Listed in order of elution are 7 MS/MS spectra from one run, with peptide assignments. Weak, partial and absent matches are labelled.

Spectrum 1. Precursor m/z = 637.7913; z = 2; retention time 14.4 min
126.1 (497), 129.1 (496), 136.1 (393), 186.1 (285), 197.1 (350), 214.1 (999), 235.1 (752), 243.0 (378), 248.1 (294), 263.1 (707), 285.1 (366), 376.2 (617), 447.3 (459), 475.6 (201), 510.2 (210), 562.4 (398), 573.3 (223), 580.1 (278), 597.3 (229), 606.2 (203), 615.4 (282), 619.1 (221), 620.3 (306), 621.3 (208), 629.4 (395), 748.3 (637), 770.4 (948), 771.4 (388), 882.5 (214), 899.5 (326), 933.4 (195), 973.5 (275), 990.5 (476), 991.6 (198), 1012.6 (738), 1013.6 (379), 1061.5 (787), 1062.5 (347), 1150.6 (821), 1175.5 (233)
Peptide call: VNAGGQWDAKND
Probability correct: 99%
Mods: none
Calculated monoisotopic mass: 1273.5687 Da
Protein's organism: Ruminiclostridium cellulolyticum
Measured neutral mass: 1273.568 Da
Peptide ends: one end was not made by the enzyme
Fragment annotation: 186.1 -> a_2; 197.1 -> b_2-NH3; 214.1 -> b_2; 248.1 -> y_2; 285.1 -> b_3; 376.2 -> y_3; 447.3 -> y_4; 510.2 -> b_6-NH3; 562.4 -> y_5; 748.3 -> y_6; 882.5 -> b_9-NH3; 899.5 -> b_9; 933.4 -> y_8; 973.5 -> y_9-NH3; 990.5 -> y_9; 991.6 -> y_9 iso1; 1061.5 -> y_10; 1062.5 -> y_10 iso1; 1175.5 -> y_11

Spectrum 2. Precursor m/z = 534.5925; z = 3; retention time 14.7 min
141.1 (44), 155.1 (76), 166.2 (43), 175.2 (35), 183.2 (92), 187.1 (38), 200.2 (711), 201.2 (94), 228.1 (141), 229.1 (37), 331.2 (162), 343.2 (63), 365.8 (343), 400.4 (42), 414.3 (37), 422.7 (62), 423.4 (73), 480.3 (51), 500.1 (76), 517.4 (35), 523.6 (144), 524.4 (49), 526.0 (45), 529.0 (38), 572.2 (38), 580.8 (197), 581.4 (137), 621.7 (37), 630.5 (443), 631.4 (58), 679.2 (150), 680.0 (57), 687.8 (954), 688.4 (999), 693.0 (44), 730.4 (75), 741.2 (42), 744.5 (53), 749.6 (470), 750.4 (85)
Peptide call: NIDVNSNN[Deamidated]GNIDRR
Probability correct: 80%
Could also be: NIDVNSN[Deamidated]NGNIDRR 10%
Localization is not certain.
Measured neutral mass: 1600.756 Da
Fragment annotation for the leading candidate: 166.2 -> y_2^2+; 175.2 -> y_1; 200.2 -> a_2; 228.1 -> b_2; 331.2 -> y_2; 343.2 -> b_3; 365.8 -> y_6^2+; 423.4 -> y_7^2+; 480.3 -> y_8^2+; 523.6 -> y_9^2+; 580.8 -> y_10^2+; 630.5 -> y_11^2+; 679.2 -> y_12-H2O^2+ or y_12-NH3^2+; 687.8 -> y_12^2+; 730.4 -> y_6; 744.5 -> y_13^2+

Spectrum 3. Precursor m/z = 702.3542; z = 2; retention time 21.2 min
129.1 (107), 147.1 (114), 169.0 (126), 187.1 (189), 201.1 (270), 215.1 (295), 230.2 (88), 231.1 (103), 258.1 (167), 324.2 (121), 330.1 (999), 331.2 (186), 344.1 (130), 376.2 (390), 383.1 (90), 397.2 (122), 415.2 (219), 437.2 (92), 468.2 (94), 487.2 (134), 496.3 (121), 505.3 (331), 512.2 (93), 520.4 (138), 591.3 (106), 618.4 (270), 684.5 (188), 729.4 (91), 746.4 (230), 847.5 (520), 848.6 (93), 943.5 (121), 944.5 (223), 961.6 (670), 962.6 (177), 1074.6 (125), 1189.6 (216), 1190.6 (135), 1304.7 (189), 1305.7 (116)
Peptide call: VDDLNTQLETQK
Probability correct: 99%
Mods: none
Calculated monoisotopic mass: 1402.6940 Da
Protein's organism: Ruminiclostridium cellulolyticum
Measured neutral mass: 1402.694 Da
Peptide ends: one end was not made by the enzyme
Fragment annotation: 129.1 -> y_1-H2O; 147.1 -> y_1; 187.1 -> a_2; 215.1 -> b_2; 258.1 -> y_2-NH3; 330.1 -> b_3; 376.2 -> y_3; 415.2 -> a_4; 487.2 -> y_4-H2O; 505.3 -> y_4; 618.4 -> y_5; 729.4 -> y_6-NH3; 746.4 -> y_6; 847.5 -> y_7; 848.6 -> y_7 iso1; 943.5 -> y_8-H2O; 944.5 -> y_8-NH3; 961.6 -> y_8; 962.6 -> y_8 iso1; 1074.6 -> y_9; 1189.6 -> y_10; 1190.6 -> y_10 iso1; 1304.7 -> y_11; 1305.7 -> y_11 iso1

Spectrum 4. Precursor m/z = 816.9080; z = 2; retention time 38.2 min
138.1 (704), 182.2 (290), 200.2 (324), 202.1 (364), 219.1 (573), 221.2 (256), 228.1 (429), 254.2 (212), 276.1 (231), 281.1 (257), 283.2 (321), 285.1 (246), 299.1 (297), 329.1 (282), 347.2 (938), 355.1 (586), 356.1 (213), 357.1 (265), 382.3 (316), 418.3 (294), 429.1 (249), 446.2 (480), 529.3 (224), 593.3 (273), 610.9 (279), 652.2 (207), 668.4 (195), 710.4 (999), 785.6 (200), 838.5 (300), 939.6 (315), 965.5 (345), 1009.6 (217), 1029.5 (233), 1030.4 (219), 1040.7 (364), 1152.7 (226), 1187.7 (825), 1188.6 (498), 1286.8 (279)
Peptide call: AM[Oxidation]QVFTTKPGVQFY
Probability correct: 99%
Mods: oxidation on M2
Calculated monoisotopic mass: 1631.8018 Da
Protein's organism: Ruminiclostridium cellulolyticum
Measured neutral mass: 1631.801 Da
Peptide ends: one end was not made by the enzyme
Fragment annotation: 182.2 -> y_1; 219.1 -> b_2; 329.1 -> y_2 or b_3-H2O; 347.2 -> b_3; 418.3 -> a_4; 429.1 -> b_4-NH3; 446.2 -> b_4; 593.3 -> b_5; 710.4 -> y_6; 838.5 -> y_7; 939.6 -> y_8; 1040.7 -> y_9; 1187.7 -> y_10; 1188.6 -> y_10 iso1; 1286.8 -> y_11

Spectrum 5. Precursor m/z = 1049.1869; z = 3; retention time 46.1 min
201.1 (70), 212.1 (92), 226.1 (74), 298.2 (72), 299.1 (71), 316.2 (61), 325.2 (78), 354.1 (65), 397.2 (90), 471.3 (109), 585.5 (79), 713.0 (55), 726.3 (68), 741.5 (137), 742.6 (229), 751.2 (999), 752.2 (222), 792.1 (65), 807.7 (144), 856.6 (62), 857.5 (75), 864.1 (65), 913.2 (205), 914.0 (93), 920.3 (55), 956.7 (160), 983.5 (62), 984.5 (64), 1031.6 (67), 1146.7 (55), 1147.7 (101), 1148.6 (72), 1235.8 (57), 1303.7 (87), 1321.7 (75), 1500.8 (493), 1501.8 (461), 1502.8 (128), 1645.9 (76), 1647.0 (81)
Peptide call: DLSVSGTM[Oxidation]LSGGISPNIPQQYQN[Deamidated]GVNAGPVK
Probability correct: 75%
Measured neutral mass: 3144.539 Da
Fragment annotation: 298.2 -> b_3-H2O; 316.2 -> b_3; 397.2 -> b_4-H2O; 471.3 -> y_5; 585.5 -> y_6; 741.5 -> y_8; 751.2 -> y_14^2+; 807.7 -> y_15^2+; 856.6 -> y_9; 913.2 -> y_17^2+; 956.7 -> y_18^2+; 984.5 -> y_10; 1147.7 -> y_11; 1148.6 -> y_11 iso1; 1303.7 -> b_14-H2O; 1321.7 -> b_14; 1500.8 -> y_14; 1501.8 -> y_14 iso1; 1645.9 -> b_17; 1647.0 -> b_17 iso1

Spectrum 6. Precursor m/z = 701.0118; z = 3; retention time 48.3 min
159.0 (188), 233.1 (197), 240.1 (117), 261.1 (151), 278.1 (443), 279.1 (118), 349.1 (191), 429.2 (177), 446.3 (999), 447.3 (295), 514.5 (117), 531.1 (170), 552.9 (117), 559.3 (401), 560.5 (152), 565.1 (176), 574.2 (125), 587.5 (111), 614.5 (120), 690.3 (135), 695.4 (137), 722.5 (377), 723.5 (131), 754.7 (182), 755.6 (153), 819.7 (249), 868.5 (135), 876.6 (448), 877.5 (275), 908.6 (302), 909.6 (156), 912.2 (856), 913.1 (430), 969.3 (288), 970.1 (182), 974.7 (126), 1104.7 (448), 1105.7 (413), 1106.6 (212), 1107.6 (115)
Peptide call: YNAN[Deamidated]EFQKPVWYLPSSR isolated at M+1
Probability correct: 60%
Could also be: YNANEFQ[Deamidated]KPVWYLPSSR isolated at M+1 30%
Protein's organism: Ruminiclostridium cellulolyticum
Measured neutral mass: 2100.014 Da (M+1 peak)
Fragment annotation for the leading candidate: 159.0 -> imm. W; 261.1 -> b_2-NH3; 278.1 -> b_2; 349.1 -> y_3 or b_3; 429.2 -> y_4-NH3; 446.3 -> y_4; 447.3 -> y_4 iso1; 552.9 -> y_9^2+; 559.3 -> y_5; 560.5 -> y_5 iso1; 690.3 -> b_11^2+; 722.5 -> y_6; 723.5 -> y_6 iso1; 754.7 -> y_12^2+; 868.5 -> b_7; 876.6 -> y_14^2+ or b_14^2+; 908.6 -> y_7; 909.6 -> y_7 iso1; 912.2 -> y_15^2+; 969.3 -> y_16^2+; 1104.7 -> y_9

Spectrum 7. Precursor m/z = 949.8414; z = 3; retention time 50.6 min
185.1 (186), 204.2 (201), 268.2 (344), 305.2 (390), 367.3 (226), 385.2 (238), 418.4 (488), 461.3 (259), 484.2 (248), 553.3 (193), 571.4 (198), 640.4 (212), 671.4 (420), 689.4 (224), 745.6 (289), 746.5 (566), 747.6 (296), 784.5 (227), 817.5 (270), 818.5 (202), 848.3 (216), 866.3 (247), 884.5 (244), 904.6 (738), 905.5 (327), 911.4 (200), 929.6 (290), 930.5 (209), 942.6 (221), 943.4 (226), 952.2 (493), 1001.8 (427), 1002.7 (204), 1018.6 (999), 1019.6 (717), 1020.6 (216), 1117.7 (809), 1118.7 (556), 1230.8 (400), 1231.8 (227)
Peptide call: IATVVSSSTTPINW[Dioxidation]QLVNSAGTAVLTGK
Probability correct: 80%
Measured neutral mass: 2846.502 Da
Fragment annotation: 185.1 -> b_2; 204.2 -> y_2; 268.2 -> b_3-H2O; 305.2 -> y_3; 367.3 -> b_4-H2O; 385.2 -> b_4; 418.4 -> y_4; 484.2 -> b_5; 553.3 -> b_6-H2O; 571.4 -> b_6; 640.4 -> b_7-H2O; 689.4 -> y_7; 745.6 -> b_14^2+ or b_8; 746.5 -> y_8; 747.6 -> y_8 iso1; 817.5 -> y_9; 866.3 -> b_16^2+; 904.6 -> y_10; 905.5 -> y_10 iso1; 929.6 -> b_10-H2O; 930.5 -> b_10-H2O iso1; 1001.8 -> y_19^2+; 1018.6 -> y_11; 1019.6 -> y_11 iso1; 1117.7 -> y_12; 1118.7 -> y_12 iso1; 1230.8 -> y_13; 1231.8 -> y_13 iso1

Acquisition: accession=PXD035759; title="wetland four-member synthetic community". A four-species synthetic wetland community (cellulolytic fermenter, sulfate reducer, hydrogenotrophic and acetoclastic methanogens) was grown on cellulose for 7 days, with or without daily sulfate addition, to study cross-feeding and the response to sulfate intrusion. Sample conditions: organism: Ruminiclostridium cellulolyticum + Desulfovibrio vulgaris + Methanospirillum hungatei + Methanosaeta concilii; strain: H10 + Hildenborough + JF-1 + GP6; material: cells (quad-culture cell pellet); medium: modified VM medium with 10 g/L cellulose. The peptides come from proteins digested with trypsin. Instrument: LTQ Orbitrap Elite; fragmentation: HCD. MS2 resolution: low (0.5 m/z tolerance).